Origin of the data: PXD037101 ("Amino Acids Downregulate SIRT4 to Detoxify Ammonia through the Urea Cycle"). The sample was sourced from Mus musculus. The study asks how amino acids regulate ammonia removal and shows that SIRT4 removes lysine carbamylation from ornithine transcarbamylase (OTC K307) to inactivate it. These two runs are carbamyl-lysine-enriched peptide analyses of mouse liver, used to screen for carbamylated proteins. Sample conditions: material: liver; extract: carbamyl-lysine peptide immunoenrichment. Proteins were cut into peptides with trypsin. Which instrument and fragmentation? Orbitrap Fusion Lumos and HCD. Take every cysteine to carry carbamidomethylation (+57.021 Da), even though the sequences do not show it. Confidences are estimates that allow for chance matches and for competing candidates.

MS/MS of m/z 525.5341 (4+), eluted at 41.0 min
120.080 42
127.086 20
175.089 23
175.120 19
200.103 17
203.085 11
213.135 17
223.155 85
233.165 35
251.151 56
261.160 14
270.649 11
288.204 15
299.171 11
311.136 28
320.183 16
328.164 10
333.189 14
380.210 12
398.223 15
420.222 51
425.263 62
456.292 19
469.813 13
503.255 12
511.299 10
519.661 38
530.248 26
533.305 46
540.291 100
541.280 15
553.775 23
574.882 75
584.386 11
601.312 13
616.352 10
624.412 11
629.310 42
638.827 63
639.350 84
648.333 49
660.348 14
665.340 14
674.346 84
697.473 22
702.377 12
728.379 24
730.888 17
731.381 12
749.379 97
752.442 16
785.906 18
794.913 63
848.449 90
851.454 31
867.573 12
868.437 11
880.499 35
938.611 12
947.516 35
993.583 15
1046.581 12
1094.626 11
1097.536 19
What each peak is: 120.08 -> imm(F) | 175.12 -> y1 | 213.14 -> y3^2+ | 223.16 -> a2 | 233.17 -> int(IF-CO) | 251.15 -> b2 | 261.16 -> int(IF) | 270.65 -> y4^2+ | 288.20 -> y2 | 299.17 -> int(LGQ) | 320.18 -> y5^2+ | 380.21 -> b3-H2O | 398.22 -> b3 | 425.26 -> y3 | 503.26 -> b9^2+ | 511.30 -> b4 | 540.29 -> y4 | 553.78 -> b10^2+ | 601.31 -> b11-H2O^2+ | 616.35 -> y11^2+ | 638.83 -> b12^2+ | 639.35 -> y5 | 665.34 -> b13-H2O^2+ | 674.35 -> b13^2+ | 702.38 -> y13^2+ | 730.89 -> b14^2+ | 752.44 -> y6 | 785.91 -> y15-H2O^2+ | 794.91 -> y15^2+ | 851.45 -> y16^2+ | 868.44 -> b8 | 880.50 -> y8 | 993.58 -> y9 | 1094.63 -> y10
Proposed peptide: HIFLGQGDHTLGALVDHLR
Confidence: confident, 99%
Monoisotopic mass: 2098.1072 Da | Error: +0.0 ppm | Bond coverage: 15 of 18 | Source protein: Transferrin receptor protein 2 (Tfr2, Q9JKX3)
Probably co-isolated: QAQVPLAAVIKPLAR, 3+, precursor 525.66. Ions: 200.10 -> b2 | 328.16 -> b3 | 456.29 -> y4 | 584.39 -> y5 | 697.47 -> y6 | 938.61 -> y9